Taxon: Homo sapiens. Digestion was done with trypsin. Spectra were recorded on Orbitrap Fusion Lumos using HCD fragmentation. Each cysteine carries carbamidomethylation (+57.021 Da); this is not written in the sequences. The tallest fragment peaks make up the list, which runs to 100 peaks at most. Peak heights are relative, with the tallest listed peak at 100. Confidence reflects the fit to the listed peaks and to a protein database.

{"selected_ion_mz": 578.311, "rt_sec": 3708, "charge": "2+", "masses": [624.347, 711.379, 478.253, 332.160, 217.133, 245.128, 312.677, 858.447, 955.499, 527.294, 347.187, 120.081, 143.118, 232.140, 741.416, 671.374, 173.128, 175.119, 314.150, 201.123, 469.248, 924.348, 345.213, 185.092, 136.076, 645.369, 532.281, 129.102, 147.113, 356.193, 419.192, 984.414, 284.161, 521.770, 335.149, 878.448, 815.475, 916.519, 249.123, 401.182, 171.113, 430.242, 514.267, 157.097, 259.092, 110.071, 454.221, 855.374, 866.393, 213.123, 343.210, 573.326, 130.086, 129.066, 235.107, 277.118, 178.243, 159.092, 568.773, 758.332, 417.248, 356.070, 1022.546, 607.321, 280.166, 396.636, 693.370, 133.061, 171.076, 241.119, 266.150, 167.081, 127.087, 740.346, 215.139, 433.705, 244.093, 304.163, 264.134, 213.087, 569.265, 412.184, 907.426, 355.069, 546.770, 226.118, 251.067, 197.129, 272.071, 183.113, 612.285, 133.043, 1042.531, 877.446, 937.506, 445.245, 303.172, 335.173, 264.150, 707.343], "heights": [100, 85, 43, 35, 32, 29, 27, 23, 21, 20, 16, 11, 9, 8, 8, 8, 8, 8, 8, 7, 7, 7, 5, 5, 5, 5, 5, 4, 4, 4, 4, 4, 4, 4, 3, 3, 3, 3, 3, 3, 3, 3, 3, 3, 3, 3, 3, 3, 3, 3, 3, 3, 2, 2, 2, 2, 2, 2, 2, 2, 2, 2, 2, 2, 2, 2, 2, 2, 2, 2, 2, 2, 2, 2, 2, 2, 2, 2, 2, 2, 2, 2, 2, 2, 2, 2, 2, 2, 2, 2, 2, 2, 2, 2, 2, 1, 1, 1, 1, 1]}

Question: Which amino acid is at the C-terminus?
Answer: Arginine (R)

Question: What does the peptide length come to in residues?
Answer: Number of residues: 11.

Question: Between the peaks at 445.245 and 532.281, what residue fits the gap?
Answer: The gap equals 87.036 and corresponds to serine (S), which has a residue mass of 87.032.

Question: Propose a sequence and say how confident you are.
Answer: LSPFSPPSPAR
Estimated confidence: 0.99
Close rivals: n/a

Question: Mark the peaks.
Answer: imm. F 120.081, int. SP-28 157.097, int. SP-18 167.081, a2 173.128, y1 175.119, b2-18 183.113, int. SP 185.092, b2 201.123, int. PF-28 217.133, int. FS 235.107, int. PF 245.128, y5^2+ 264.150, b3-18 280.166, y6-17^2+ 304.163, y6^2+ 312.677, int. SPF-18 314.150, int. SPF 332.160, y3 343.210, y7-18^2+ 347.187, y7^2+ 356.193, a4 417.248, int. SPFS 419.192, y4 430.242, b4 445.245, y9-18^2+ 469.248, y9^2+ 478.253, b5-18 514.267, y10^2+ 521.770, y5 527.294, b5 532.281, y6-17 607.321, y6 624.347, y7-18 693.370, y7 711.379, y8 858.447, y9 955.499, y10 1042.531